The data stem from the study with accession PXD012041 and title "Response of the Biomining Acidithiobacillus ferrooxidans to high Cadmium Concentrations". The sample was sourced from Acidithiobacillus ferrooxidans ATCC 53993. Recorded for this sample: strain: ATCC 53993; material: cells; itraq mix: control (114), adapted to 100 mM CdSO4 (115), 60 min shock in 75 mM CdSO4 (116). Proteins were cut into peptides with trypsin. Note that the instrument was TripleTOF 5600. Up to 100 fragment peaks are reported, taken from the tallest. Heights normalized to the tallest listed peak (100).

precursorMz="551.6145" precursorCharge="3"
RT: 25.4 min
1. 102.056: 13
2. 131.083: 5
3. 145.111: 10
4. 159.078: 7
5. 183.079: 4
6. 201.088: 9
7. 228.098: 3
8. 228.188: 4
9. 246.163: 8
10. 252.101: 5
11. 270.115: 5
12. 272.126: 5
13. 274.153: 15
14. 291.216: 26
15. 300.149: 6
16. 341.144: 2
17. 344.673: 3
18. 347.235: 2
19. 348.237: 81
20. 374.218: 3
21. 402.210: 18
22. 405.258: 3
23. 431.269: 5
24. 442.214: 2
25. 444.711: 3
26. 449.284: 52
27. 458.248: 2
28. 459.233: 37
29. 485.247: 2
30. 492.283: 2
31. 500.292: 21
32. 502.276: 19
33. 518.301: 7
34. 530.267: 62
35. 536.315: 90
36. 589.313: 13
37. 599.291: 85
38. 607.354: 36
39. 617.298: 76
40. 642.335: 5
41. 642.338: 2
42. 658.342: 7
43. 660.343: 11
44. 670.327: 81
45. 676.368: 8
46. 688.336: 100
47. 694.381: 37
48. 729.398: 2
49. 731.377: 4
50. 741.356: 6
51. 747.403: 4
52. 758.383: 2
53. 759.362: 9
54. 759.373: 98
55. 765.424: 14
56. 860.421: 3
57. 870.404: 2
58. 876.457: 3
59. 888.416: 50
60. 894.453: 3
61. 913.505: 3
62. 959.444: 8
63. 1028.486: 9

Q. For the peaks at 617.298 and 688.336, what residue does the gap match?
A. The residue matching the gap of 71.038 is alanine (A), residue mass 71.037.

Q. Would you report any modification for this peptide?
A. Yes, this peptide carries an iTRAQ 4-plex tag on the N-terminus and an iTRAQ 4-plex tag on K15.

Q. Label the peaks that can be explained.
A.
y1 +K(+144.10): 291.216
y2 +G: 348.237
y3 +T: 449.284
y4 +S: 536.315
y5 +A: 607.354
y6 +S: 694.381
y7 +A: 765.424
y8 +E: 894.453
b1 +(+144.10)-E: 274.153
b2 +Q: 402.210
b3 +G: 459.233
b4 +A: 530.267
b5 +S: 617.298
b6 +A: 688.336
b7 +A: 759.373
b8 +E: 888.416
b9 +A: 959.444
y3-H2O: 431.269
y4-H2O: 518.301
y6-H2O: 676.368
y7-H2O: 747.403
y8-H2O: 876.457
b3-NH3: 442.214
b5-H2O: 599.291
b6-H2O: 670.327
b7-H2O: 741.356
b8-H2O: 870.404
b10-H2O: 1028.486
a2: 374.218
a4: 502.276
a6: 660.343
a7: 731.377
a8: 860.421
AS-CO internal: 131.083
AS internal: 159.078
AE internal: 201.088
imm(E): 102.056

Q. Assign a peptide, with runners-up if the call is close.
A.
#1 (+144.10)-EQGASAAEASASTGK(+144.10) (confident)

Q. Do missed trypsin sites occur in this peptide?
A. None present.

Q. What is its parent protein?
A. Metalloprotease PmbA (DN052_04650, A0A2W1KSM5), residues 27 to 41.